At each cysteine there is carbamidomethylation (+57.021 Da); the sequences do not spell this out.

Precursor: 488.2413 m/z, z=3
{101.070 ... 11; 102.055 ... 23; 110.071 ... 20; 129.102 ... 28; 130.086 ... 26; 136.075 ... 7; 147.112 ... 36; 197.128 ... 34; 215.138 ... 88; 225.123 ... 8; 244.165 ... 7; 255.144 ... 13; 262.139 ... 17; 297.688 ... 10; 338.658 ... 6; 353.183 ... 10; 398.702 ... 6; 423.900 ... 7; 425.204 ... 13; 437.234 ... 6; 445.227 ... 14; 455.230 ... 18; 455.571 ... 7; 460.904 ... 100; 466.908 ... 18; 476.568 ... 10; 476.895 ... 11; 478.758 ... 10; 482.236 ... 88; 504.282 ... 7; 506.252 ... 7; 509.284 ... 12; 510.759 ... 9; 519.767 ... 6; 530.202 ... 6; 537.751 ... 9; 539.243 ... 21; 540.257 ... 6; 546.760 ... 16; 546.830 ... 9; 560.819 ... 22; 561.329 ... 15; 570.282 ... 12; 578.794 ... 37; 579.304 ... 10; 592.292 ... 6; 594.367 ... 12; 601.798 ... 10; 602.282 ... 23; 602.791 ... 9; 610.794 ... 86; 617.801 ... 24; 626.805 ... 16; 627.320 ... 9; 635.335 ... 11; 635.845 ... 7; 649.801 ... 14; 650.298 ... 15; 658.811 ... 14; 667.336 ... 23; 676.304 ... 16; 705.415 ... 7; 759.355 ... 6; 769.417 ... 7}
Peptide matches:
1. EIQRIM(+15.99)HNYDK [99%]
Mods: oxidation on M6
Monoisotopic mass: 1461.7034 Da
Precursor error: -0.9 ppm
From protein: Phosphatidylinositol 3-kinase regulatory subunit alpha (PIK3R1, P27986)
Protein positions: 520-530
Species: Homo sapiens
Measured neutral mass: 1461.702 Da
Residues whose order the peaks leave open: R4-M6
Annotation: immonium Q 101.070, a1 102.055, immonium H 110.071, y1-H2O 129.102, y1-NH3 130.086, immonium Y 136.075, y1 147.112, a2 215.138, b2-H2O 225.123, b4-H2O 2+ 255.144, y2 262.139, y5 2+ 338.658, b3-H2O 353.183, y3 425.204, y10 3+ 445.227, parent-CH4SO 3+ 466.908, parent-H2O 3+ 482.236, b4-H2O 509.284, b8-H2O 2+ 510.759, b8 2+ 519.767, HNYD internal 530.202, y8-H2O 2+ 537.751, y4 539.243, y8 2+ 546.760, y9-CH4SO 2+ 578.794, b9-H2O 2+ 592.292, y9-H2O 2+ 601.798, y9-NH3 2+ 602.282, y9 2+ 610.794, y10-CH4SO 2+ 635.335, b10-H2O 2+ 649.801, b10-NH3 2+ 650.298, b10 2+ 658.811, y10 2+ 667.336, y5 676.304

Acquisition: Material from Homo sapiens was analysed. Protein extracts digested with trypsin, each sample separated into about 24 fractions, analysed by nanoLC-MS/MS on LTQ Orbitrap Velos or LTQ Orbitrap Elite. Protease: trypsin. Fragment ions were generated by HCD.